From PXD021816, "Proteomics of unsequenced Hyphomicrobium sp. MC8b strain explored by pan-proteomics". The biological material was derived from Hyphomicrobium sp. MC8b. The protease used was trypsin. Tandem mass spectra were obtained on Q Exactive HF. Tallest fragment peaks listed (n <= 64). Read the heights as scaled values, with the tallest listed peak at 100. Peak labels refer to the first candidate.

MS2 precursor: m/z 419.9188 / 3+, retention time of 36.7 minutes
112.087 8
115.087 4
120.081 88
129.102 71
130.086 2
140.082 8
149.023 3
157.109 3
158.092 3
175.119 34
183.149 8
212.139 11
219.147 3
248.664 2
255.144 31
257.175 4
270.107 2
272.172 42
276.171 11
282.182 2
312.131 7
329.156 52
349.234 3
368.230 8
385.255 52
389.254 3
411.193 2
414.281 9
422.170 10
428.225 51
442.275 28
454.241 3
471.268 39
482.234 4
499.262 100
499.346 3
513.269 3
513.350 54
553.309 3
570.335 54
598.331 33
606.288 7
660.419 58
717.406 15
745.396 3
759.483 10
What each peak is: 175.119 = y_1+ +R | 272.172 = y_2+ +P | 385.255 = y_3+ +L | 513.350 = y_4+ +K | 257.175 = y_4++ | 660.419 = y_5+ +F | 759.483 = y_6+ +V | 329.156 = b_3+ +RGD | 428.225 = b_4+ +V | 499.262 = b_5+ +A | 598.331 = b_6+ +V | 745.396 = b_7+ +F | 157.109 = y_1-H2O+ | 158.092 = y_1-NH3+ | 255.144 = y_2-NH3+ | 368.230 = y_3-NH3+ | 248.664 = y_4-NH3++ | 312.131 = b_3-NH3+ | 411.193 = b_4-NH3+ | 482.234 = b_5-NH3+ | 471.268 = a_5+ | 570.335 = a_6+ | 717.406 = a_7+ | 276.171 = int(FK) | 389.254 = int(FKL) | 112.087 = imm. R-NH3 | 120.081 = imm. F
Peptide call: RGDVAVFKLPR (0.99)
Error: -0.6 ppm
Explained intensity: 81%
Backbone bonds with an ion: 8 of 10
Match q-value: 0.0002
Precursor neutral mass: 1256.735 Da
Order not shown by the fragments: R1-D3